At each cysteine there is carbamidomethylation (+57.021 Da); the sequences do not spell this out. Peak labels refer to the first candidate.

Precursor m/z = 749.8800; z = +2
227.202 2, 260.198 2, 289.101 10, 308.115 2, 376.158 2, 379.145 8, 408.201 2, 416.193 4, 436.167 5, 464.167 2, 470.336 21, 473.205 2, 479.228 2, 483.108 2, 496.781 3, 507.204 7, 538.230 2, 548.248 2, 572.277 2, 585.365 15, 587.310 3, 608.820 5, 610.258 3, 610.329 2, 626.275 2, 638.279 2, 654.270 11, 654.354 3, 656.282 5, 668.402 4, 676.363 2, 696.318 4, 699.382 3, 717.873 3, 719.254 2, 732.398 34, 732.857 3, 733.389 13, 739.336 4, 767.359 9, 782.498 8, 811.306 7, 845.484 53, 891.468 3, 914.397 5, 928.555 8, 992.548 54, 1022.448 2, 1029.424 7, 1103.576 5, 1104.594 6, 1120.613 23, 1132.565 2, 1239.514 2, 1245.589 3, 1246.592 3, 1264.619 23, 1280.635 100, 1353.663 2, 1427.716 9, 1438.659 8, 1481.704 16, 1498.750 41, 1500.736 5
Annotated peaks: 260.198: y2, 470.336: y4, 585.365: y5, 732.398: y6, 845.484: y7, 992.548: y8, 496.781: y8++, 1120.613: y9, 1280.635: y10, 1427.716: y11, 379.145: b3, 507.204: b4, 654.270: b5, 767.359: b6, 914.397: b7, 1029.424: b8, 668.402: y6-CH4SO, 928.555: y8-CH4SO, 1103.576: y9-NH3, 626.275: a5, 1498.750: parent, 376.158: internal IM[+15.9949]D, 436.167: internal FCQ, 473.205: internal IM[+15.9949]DP
Putative IDs:
1. AFCQFIM[+15.9949]DPIIK [99%]
Mods: oxidation on M7
Molecular formula: C69H107N15O18S2
Theoretical neutral mass: 1497.7360 Da
Matched intensity: 70%
Bonds covered: 9 of 11
Precursor neutral mass: 1497.745 Da
Order not shown by the fragments: P9-I10, I11-K12

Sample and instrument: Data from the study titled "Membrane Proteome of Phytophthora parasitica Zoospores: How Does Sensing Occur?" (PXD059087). This one is from Phytophthora nicotianae. Experimental condition: material: zoospore flagella membrane fraction; time: zoospore stage; medium: V8 liquid medium, then 2% water agar for 7 days, zoospores released in water; extract: membrane-enriched (Mem-PER), SDS-PAGE gel band in-gel tryptic digest. Enzymatic digestion was performed using trypsin. The instrument used was timsTOF Pro.